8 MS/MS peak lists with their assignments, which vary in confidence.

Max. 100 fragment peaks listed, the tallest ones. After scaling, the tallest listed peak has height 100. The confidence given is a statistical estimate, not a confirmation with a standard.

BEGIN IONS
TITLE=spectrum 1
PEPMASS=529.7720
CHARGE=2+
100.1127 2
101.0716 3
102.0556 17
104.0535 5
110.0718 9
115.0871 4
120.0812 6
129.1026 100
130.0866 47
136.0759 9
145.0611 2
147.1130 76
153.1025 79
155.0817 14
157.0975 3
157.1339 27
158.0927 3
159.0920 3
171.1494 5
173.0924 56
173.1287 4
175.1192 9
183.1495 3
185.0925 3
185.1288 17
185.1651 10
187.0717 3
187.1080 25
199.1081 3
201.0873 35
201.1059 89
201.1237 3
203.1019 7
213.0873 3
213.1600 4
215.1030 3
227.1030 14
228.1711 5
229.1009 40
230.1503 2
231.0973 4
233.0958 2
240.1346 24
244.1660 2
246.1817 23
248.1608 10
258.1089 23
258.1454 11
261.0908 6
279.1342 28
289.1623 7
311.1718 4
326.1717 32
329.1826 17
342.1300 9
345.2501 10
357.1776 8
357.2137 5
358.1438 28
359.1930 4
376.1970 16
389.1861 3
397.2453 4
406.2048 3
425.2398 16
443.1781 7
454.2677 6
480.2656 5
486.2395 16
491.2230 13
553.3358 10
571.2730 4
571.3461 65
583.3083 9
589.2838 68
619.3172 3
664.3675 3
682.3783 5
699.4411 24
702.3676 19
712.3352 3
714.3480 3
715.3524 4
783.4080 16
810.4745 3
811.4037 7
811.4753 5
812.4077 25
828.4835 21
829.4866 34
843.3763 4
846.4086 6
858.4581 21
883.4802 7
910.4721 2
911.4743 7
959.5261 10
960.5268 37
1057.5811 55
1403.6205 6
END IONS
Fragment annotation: 102.06 = immonium E, 129.10 = y(1)-H2O, 130.09 = y(1)-NH3, 147.11 = y(1), 173.09 = a(2), 201.09 = b(2), 230.15 = y(2)-H2O, 248.16 = y(2), 258.11 = b(3), 326.17 = int IPD, 329.18 = a(4), 342.13 = int PDE, 357.18 = b(4), 359.19 = y(3)-H2O, 425.24 = int VIPD, 443.18 = int PDET, 571.27 = y(5)-H2O, 589.28 = y(5), 702.37 = y(6), 858.46 = y(8)
Putative peptide: AEGVIPDETK (0.99)
Explained intensity: 36%
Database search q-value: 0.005
Precursor neutral mass: 1057.529 Da
Order not fixed by the main ion series: A1-E2, P6-E8

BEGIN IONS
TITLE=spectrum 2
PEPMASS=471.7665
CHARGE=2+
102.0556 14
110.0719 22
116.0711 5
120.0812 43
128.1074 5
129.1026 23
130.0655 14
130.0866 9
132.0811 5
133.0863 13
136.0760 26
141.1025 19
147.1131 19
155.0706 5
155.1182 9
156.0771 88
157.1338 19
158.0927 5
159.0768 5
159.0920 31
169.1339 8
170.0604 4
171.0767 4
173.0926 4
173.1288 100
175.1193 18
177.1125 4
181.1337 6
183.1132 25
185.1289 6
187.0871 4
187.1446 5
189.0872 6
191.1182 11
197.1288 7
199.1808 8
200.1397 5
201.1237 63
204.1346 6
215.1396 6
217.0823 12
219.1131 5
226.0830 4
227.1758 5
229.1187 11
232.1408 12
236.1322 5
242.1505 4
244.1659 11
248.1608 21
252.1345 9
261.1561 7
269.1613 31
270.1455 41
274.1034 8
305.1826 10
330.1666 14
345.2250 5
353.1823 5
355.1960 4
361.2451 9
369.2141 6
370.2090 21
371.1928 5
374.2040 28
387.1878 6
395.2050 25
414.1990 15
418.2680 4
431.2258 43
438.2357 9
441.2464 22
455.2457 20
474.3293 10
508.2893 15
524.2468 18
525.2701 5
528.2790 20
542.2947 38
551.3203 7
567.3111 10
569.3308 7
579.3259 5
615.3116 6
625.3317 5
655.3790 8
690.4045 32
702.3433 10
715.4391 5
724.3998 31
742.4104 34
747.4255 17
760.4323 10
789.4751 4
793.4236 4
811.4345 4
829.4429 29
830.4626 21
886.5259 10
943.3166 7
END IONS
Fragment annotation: 110.07 = immonium H, 156.08 = y(1), 173.13 = a(2), 183.11 = b(2)-H2O, 201.12 = b(2), 269.16 = y(2), 270.15 = b(3)-H2O, 370.21 = y(3), 441.25 = y(4), 542.29 = y(5), 655.38 = y(6), 724.40 = y(7)-H2O, 742.41 = y(7), 811.43 = y(8)-H2O, 829.44 = y(8)
Putative peptide: ISSLTATLH (0.99)
Explained intensity: 37%
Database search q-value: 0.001
Precursor neutral mass: 941.518 Da
Order not fixed by the main ion series: none

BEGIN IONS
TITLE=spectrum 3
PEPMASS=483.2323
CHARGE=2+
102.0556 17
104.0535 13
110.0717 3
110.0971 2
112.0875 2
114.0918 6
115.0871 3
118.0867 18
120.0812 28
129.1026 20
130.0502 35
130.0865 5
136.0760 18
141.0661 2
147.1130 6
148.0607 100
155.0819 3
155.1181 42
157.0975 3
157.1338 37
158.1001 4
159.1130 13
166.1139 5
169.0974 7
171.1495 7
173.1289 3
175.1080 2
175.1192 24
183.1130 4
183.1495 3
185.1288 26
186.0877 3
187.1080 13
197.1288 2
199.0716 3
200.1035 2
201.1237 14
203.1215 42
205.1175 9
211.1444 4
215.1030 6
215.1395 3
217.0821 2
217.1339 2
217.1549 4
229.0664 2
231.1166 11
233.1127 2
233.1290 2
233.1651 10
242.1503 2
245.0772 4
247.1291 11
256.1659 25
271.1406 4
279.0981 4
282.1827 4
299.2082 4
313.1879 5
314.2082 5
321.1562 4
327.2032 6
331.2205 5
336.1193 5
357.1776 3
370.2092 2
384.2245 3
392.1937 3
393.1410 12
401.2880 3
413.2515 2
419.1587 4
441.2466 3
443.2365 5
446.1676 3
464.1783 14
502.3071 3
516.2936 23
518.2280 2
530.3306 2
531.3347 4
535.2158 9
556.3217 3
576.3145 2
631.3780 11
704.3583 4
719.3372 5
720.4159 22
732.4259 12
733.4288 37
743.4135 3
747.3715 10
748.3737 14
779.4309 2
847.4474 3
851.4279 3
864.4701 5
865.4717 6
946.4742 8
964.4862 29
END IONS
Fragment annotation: 102.06 = immonium E, 130.05 = y(1)-H2O, 136.08 = immonium Y, 148.06 = y(1), 157.13 = a(2), 185.13 = b(2), 186.09 = int AGG, 200.10 = int AAG, 247.13 = y(2), 256.17 = b(3), 299.21 = a(4), 313.19 = int LAAG, 327.20 = b(4), 336.12 = int GYD, 384.22 = b(5), 393.14 = int GGYD, 413.25 = a(6), 441.25 = b(6), 719.34 = b(8)
Putative peptide: ALAAGGYDVE (0.99)
Explained intensity: 33%
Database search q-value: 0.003
Precursor neutral mass: 964.450 Da
Order not fixed by the main ion series: A1-L2, Y7-D8

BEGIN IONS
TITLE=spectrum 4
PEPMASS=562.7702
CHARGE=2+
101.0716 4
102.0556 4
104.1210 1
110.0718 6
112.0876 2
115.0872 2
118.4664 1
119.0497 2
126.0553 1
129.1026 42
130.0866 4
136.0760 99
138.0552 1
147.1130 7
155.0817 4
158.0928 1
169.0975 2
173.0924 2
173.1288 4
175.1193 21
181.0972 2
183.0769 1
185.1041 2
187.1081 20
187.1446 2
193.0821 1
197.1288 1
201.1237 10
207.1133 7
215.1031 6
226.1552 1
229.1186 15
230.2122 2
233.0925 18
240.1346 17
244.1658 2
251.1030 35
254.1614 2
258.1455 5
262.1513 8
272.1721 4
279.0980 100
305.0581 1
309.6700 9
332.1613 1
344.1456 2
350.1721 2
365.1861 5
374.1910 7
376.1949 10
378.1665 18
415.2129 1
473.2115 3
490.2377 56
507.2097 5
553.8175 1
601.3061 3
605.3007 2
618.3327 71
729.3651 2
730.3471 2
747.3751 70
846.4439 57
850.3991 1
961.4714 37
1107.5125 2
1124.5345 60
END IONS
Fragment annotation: 102.06 = immonium E, 112.09 = immonium R-NH3, 136.08 = immonium Y, 158.09 = y(1)-NH3, 175.12 = y(1), 187.11 = int DV-CO, 201.12 = int VE-CO, 215.10 = int DV, 229.12 = int VE, 240.13 = int EK-H2O, 251.10 = a(2), 258.15 = int EK, 262.15 = y(2), 279.10 = b(2), 309.67 = y(5)++, 344.15 = int DVE, 350.17 = a(3), 365.19 = y(6)-H2O++, 374.19 = y(6)++, 376.19 = y(3), 378.17 = b(3), 415.21 = y(7)-NH3++, 473.21 = y(4)-NH3, 490.24 = y(4), 507.21 = b(4), 601.31 = y(5)-NH3, 618.33 = y(5), 729.37 = y(6)-H2O, 730.35 = y(6)-NH3, 747.38 = y(6), 846.44 = y(7), 961.47 = y(8), 1124.53 = prec
Putative peptide: YDVEKNNSR (0.99)
Explained intensity: 85%
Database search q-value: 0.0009
Precursor neutral mass: 1123.526 Da
Order not fixed by the main ion series: none

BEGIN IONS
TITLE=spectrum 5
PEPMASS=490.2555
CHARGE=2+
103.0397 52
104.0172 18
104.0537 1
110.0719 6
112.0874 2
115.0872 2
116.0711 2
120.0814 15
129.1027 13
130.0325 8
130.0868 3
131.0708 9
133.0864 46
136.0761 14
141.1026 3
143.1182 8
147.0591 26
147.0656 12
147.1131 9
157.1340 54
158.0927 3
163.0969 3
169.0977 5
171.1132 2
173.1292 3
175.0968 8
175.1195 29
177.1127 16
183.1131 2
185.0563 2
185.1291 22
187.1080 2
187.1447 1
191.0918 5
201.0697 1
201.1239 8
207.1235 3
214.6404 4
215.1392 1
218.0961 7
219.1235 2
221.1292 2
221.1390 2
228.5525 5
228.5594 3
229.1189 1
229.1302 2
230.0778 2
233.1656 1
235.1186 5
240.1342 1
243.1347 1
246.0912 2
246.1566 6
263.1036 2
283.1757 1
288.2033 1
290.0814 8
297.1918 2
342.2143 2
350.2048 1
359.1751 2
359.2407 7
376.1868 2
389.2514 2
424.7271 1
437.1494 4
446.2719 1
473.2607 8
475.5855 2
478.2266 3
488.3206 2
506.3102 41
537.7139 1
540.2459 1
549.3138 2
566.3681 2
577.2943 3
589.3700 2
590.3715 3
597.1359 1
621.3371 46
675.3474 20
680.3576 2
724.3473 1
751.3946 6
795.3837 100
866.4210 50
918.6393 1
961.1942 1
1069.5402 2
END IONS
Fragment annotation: 112.09 = immonium R-NH3, 120.08 = immonium F, 157.13 = a(2), 158.09 = y(1)-NH3, 175.12 = y(1), 185.13 = b(2), 218.10 = int AC(pam)-CO, 229.13 = y(2)-NH3, 246.09 = int AC(pam), 246.16 = y(2), 263.10 = int DF, 290.08 = int C(pam)D, 342.21 = y(3)-NH3, 359.18 = b(3), 359.24 = y(3), 376.19 = int DFL, 437.15 = int C(pam)DF, 506.31 = y(4), 621.34 = y(5), 795.38 = y(6), 866.42 = y(7)
Putative peptide: LAC(pam)DFLAR (0.90)
Explained intensity: 51%
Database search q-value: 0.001
Precursor neutral mass: 978.496 Da
Order not fixed by the main ion series: none

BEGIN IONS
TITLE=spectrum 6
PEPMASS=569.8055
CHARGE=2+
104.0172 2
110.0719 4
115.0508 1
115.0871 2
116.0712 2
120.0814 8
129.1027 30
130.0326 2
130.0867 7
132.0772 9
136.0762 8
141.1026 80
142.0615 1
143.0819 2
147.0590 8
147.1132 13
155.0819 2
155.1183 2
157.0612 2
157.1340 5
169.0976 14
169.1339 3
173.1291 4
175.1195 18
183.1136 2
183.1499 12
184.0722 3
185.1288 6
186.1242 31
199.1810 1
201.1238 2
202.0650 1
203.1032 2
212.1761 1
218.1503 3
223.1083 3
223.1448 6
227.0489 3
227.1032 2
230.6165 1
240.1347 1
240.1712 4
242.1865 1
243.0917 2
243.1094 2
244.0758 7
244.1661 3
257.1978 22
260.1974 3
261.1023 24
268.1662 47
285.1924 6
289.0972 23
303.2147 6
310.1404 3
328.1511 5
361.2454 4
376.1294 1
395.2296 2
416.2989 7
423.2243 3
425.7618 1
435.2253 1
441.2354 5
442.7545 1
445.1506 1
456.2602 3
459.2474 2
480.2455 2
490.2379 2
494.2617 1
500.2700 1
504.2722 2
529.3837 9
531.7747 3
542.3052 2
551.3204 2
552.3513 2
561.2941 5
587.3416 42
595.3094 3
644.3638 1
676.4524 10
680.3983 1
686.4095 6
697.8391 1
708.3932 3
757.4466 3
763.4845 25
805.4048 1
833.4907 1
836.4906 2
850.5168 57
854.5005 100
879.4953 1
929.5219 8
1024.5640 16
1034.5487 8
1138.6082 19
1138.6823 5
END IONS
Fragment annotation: 120.08 = immonium F, 175.12 = y(1), 261.10 = a(2), 289.10 = b(2), 303.21 = y(2), 376.13 = b(3), 416.30 = y(3), 425.76 = y(7)++, 435.23 = int SSFL, 445.15 = b(4)-H2O, 504.27 = y(8)-NH3++, 529.38 = y(4), 561.29 = prec-NH3++, 676.45 = y(5), 763.48 = y(6), 833.49 = y(7)-NH3, 850.52 = y(7), 1024.56 = y(8), 1138.61 = prec
Putative peptide: NC(pam)SSFLIKR (0.90)
Explained intensity: 28%
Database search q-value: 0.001
Precursor neutral mass: 1137.596 Da
Order not fixed by the main ion series: none

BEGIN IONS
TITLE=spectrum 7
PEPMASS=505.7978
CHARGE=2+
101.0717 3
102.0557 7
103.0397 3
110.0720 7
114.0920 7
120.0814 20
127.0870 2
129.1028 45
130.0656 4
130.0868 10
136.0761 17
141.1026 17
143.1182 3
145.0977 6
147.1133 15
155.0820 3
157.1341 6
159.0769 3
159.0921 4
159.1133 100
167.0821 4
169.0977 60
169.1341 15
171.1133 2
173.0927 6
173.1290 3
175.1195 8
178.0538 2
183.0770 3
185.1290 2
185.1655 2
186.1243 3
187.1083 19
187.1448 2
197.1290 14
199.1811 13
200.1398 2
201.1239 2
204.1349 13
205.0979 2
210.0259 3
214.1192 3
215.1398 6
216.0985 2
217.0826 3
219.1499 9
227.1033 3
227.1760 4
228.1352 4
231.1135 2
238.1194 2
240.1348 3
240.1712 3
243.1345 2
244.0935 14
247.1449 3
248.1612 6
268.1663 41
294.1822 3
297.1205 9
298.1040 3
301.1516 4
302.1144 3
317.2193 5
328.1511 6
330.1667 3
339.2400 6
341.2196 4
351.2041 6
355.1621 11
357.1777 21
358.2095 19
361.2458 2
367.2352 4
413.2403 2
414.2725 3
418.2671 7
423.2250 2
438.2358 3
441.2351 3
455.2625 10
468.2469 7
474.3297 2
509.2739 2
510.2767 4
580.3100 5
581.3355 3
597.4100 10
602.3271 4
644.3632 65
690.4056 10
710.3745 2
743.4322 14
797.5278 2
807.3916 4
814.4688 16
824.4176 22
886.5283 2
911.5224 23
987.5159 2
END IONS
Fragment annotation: 102.06 = immonium E, 169.13 = a(2), 186.12 = y(1)-H2O, 187.11 = y(1)-NH3, 197.13 = b(2), 204.13 = y(1), 240.17 = a(3), 268.17 = b(3), 317.22 = y(2), 328.15 = int PET, 339.24 = a(4), 367.24 = b(4), 418.27 = y(3), 441.24 = int PETL, 644.36 = y(5), 743.43 = y(6), 814.47 = y(7), 911.52 = y(8)
Putative peptide: VPAVPETLK(cam) (0.55); else VPAVPE(cam)TLK (0.05)
Positional isomers that this scan does not fully resolve.
Precursor neutral mass: 1009.581 Da

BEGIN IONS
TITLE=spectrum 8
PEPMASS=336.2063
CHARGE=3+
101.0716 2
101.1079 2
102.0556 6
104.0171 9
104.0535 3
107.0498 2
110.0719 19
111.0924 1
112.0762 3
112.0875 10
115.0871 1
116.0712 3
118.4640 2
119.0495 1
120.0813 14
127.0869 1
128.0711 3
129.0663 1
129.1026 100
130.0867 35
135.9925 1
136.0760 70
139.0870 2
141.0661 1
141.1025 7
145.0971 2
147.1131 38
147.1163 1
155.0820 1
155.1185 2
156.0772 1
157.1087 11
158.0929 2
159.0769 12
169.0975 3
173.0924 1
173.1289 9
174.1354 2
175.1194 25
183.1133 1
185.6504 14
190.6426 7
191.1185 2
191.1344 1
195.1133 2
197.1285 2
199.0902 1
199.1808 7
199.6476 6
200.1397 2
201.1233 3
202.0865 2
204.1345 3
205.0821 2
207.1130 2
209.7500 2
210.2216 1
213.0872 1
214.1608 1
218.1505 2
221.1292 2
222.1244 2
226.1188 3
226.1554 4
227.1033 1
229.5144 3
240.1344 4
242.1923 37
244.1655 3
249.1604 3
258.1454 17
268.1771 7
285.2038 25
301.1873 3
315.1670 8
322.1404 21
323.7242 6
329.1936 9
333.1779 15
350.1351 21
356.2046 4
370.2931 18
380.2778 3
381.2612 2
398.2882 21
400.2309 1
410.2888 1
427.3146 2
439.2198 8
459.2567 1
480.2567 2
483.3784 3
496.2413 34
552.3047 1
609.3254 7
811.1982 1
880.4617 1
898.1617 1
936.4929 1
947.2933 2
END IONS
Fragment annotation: 101.11 = immonium K, 112.09 = immonium R-NH3, 129.10 = y(1)-H2O, 130.09 = y(1)-NH3, 136.08 = immonium Y, 147.11 = y(1), 190.64 = b(3)-H2O++, 191.13 = b(3)-NH3++, 199.65 = b(3)++, 268.18 = b(2)-NH3, 285.20 = b(2), 315.17 = y(2)-H2O, 333.18 = y(2), 370.29 = a(3), 380.28 = b(3)-H2O, 381.26 = b(3)-NH3, 398.29 = b(3), 496.24 = y(3), 609.33 = y(4)
Putative peptide: RKLIYE(cam)K (0.75)
Precursor neutral mass: 1005.597 Da

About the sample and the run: The sample analysed here came from Mus musculus. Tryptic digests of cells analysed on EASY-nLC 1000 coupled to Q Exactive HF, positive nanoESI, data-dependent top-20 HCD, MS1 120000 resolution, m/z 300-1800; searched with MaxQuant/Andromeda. enzyme=trypsin. Instrument of acquisition: Q Exactive HF. Charge deconvolution was applied to those fragments whose charge was readable.